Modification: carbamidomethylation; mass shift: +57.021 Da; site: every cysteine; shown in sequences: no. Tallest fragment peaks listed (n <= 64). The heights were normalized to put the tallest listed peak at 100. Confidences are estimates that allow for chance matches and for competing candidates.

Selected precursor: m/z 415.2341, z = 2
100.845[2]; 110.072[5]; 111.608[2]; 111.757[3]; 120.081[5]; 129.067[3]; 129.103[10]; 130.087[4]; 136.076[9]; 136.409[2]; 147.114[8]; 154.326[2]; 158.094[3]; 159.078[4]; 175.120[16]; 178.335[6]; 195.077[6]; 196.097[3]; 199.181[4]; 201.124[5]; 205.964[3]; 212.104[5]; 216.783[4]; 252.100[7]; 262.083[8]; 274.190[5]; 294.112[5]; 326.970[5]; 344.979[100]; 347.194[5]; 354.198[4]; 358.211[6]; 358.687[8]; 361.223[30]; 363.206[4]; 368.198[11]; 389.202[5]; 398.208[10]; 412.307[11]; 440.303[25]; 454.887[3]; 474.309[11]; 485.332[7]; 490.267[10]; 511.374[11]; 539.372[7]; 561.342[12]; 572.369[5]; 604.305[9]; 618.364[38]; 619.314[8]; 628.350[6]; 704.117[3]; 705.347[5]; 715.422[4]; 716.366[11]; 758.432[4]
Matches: {"NPGSLSVR": "confident"}
Monoisotopic mass: 828.4454 Da; Mass error: +10.0 ppm; Explained intensity: 28%; Bonds covered: 7 of 7; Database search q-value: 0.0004
Peaks accounted for:
100.845[2] = ?; 110.072[5] = ?; 111.608[2] = ?; 111.757[3] = ?; 120.081[5] = ?; 129.067[3] = ?; 129.103[10] = ?; 130.087[4] = ?; 136.076[9] = ?; 136.409[2] = ?; 147.114[8] = ?; 154.326[2] = ?; 158.094[3] = y1-NH3; 159.078[4] = ?; 175.120[16] = y1; 178.335[6] = ?; 195.077[6] = b2-NH3; 196.097[3] = ?; 199.181[4] = ?; 201.124[5] = ?; 205.964[3] = ?; 212.104[5] = b2; 216.783[4] = ?; 252.100[7] = b3-NH3; 262.083[8] = ?; 274.190[5] = y2; 294.112[5] = ?; 326.970[5] = ?; 344.979[100] = ?; 347.194[5] = ?; 354.198[4] = ?; 358.211[6] = y7²⁺; 358.687[8] = ?; 361.223[30] = y3; 363.206[4] = ?; 368.198[11] = ?; 389.202[5] = ?; 398.208[10] = ?; 412.307[11] = ?; 440.303[25] = ?; 454.887[3] = ?; 474.309[11] = y4; 485.332[7] = ?; 490.267[10] = ?; 511.374[11] = ?; 539.372[7] = ?; 561.342[12] = y5; 572.369[5] = ?; 604.305[9] = ?; 618.364[38] = y6; 619.314[8] = ?; 628.350[6] = ?; 704.117[3] = ?; 705.347[5] = ?; 715.422[4] = y7; 716.366[11] = ?; 758.432[4] = ?

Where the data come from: Proteolytic enzyme: trypsin. Mass spectrometer: Orbitrap Fusion Lumos. Fragmentation method: HCD.